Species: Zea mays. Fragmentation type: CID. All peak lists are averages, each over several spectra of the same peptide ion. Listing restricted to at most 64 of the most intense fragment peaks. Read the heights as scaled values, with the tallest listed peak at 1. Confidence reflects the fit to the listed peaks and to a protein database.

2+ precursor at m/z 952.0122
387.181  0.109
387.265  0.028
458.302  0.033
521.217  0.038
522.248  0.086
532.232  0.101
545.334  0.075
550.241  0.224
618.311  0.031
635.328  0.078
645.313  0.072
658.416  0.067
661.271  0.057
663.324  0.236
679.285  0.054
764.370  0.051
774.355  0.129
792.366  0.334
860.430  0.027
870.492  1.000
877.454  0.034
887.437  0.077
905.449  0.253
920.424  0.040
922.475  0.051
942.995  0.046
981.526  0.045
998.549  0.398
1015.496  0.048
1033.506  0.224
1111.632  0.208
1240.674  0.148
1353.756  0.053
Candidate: SALDYLELQPDLSALVR
Confidence: 0.99
Modifications: none
Bond coverage: 10 of 16
Interpreted peaks: 387.181 (b4); 387.265 (y3); 458.302 (y4); 521.217 (int(DYLE)); 522.248 (a5); 532.232 (b5-H2O); 545.334 (y5); 550.241 (b5); 635.328 (a6); 645.313 (b6-H2O); 658.416 (y6); 663.324 (b6); 764.370 (a7); 774.355 (b7-H2O); 792.366 (b7); 870.492 (y8); 877.454 (a8); 887.437 (b8-H2O); 905.449 (b8); 942.995 (p-H2O++); 981.526 (y9-NH3); 998.549 (y9); 1015.496 (b9-H2O); 1033.506 (b9); 1111.632 (y10); 1240.674 (y11); 1353.756 (y12)